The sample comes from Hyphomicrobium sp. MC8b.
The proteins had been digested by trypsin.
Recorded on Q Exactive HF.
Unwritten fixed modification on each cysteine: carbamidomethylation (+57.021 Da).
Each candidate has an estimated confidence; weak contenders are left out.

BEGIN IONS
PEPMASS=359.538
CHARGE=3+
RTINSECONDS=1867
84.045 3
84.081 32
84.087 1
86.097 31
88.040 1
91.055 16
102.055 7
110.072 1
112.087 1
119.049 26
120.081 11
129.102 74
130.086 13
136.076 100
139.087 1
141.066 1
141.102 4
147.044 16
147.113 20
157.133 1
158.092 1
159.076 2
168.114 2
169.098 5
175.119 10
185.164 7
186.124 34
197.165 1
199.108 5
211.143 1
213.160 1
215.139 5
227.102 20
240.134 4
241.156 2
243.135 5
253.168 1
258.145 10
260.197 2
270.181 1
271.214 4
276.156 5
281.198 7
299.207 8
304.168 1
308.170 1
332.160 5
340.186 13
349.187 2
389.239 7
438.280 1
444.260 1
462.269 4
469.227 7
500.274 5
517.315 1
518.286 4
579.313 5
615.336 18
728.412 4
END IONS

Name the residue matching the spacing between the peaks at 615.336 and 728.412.
Spacing 113.076 -> leucine or isoleucine (L/I), residue mass 113.084.

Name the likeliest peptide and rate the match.
YGKIPELEK (prob. 99%)

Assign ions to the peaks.
84.045: E-H2O immonium
84.081: K-NH3 immonium
86.097: L/I immonium
102.055: E immonium
129.102: y1-H2O
130.086: y1-NH3
136.076: Y immonium
147.113: y1
258.145: y2-H2O
276.156: y2
299.207: int GKI
308.170: y5 2+
332.160: b3-NH3
340.186: int IPE
349.187: b3
389.239: y3
444.260: b4-H2O
462.269: b4
469.227: int PELE
500.274: y4-H2O
518.286: y4
615.336: y5
728.412: y6

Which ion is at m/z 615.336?
The signal at m/z 615.336 is annotated y5: the last 5 residues (PELEK), charge 1+.

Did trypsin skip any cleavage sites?
Uncut after K3; total 1.